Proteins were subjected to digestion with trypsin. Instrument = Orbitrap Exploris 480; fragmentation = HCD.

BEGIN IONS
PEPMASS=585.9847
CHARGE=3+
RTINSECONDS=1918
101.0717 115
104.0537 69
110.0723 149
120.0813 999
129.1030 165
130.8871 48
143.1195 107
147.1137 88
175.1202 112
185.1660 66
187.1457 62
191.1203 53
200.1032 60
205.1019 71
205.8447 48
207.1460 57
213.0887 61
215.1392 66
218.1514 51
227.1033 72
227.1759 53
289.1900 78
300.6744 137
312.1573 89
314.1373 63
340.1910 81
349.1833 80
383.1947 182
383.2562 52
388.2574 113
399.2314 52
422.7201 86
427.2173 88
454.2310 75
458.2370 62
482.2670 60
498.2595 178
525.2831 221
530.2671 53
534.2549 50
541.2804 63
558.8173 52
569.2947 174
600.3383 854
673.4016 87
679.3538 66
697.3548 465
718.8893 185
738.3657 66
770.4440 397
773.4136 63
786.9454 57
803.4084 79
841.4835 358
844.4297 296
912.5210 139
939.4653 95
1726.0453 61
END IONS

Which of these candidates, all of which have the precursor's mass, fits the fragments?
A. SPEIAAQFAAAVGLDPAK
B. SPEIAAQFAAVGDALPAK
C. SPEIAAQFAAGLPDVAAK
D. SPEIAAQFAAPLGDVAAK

SPEIAAQFAAGLPDVAAK, labeled C.

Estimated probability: 98%
Peak annotations:
  147.1137 y1
  218.1514 y2
  289.1900 y3
  388.2574 y4
  600.3383 y6
  300.6744 y6 2+
  770.4440 y8
  841.4835 y9
  912.5210 y10
  314.1373 b3
  427.2173 b4
  498.2595 b5
  569.2947 b6
  697.3548 b7
  844.4297 b8
  129.1030 y1-H2O
  679.3538 b7-H2O
  200.1032 internal AQ
  213.0887 internal PD
  227.1033 internal PE
  312.1573 internal PDV
  340.1910 internal PEI
  383.1947 internal GLPD
  454.2310 internal PDVAA
  482.2670 internal PEIAA
  101.0717 imm. Q
  120.0813 imm. F